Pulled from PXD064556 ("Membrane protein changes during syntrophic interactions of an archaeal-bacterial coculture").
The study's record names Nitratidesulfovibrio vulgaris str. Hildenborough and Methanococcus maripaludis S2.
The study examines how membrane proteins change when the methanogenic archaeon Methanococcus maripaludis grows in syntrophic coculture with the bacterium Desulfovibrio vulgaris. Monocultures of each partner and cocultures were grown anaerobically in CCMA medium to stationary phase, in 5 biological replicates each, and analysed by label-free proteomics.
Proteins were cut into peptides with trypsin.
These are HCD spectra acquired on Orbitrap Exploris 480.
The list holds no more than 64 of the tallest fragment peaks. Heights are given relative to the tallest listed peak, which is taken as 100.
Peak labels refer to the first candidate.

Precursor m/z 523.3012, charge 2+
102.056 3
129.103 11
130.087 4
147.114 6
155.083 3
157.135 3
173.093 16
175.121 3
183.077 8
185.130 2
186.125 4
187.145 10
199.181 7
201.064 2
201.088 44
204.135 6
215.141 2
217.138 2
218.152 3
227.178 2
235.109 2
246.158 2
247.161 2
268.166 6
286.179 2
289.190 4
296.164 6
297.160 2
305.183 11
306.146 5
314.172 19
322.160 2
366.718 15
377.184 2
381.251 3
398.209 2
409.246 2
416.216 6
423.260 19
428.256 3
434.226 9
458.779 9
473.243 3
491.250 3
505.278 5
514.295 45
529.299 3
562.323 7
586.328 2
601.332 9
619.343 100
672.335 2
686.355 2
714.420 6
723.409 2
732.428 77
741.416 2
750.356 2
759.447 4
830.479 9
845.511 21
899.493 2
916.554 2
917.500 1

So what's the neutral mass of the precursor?
1044.588 Da, the result of (m/z minus 1.00728) times 2.

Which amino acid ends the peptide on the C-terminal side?
Lysine, written K.

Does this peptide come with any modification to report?
No, none.

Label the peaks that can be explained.
147.114 [y1 +K]; 204.135 [y2 +G]; 305.183 [y3 +T]; 434.226 [y4 +E]; 562.323 [y5 +K]; 619.343 [y6 +G]; 732.428 [y7 +I]; 366.718 [y7²⁺]; 845.511 [y8 +I]; 423.260 [y8²⁺]; 916.554 [y9 +A]; 458.779 [y9²⁺]; 201.088 [b2 +EA]; 314.172 [b3 +I]; 741.416 [b7]; 899.493 [b9 +TG]; 129.103 [y1-H2O]; 130.087 [y1-NH3]; 186.125 [y2-H2O]; 416.216 [y4-H2O]; 601.332 [y6-H2O]; 714.420 [y7-H2O]; 183.077 [b2-H2O]; 296.164 [b3-H2O]; 409.246 [b4-H2O]; 723.409 [b7-H2O]; 102.056 [a1]; 173.093 [a2]; 286.179 [a3]; 514.295 [precursor-H2O²⁺]; 157.135 [int. AI-CO]; 185.130 [int. AI]; 199.181 [int. II-CO]; 227.178 [int. II]

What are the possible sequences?
EAIIGKETGK
Confidence: 0.99

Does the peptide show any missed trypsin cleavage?
1 skipped, after K6.

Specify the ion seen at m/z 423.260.
m/z 423.260 corresponds to y8²⁺, i.e. the last 8 residues (IIGKETGK), charge 2+.

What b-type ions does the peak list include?
b2, b3, b7 and b9.

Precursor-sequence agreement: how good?
With a calculated m/z of 523.2980, the error comes to +6.0 ppm.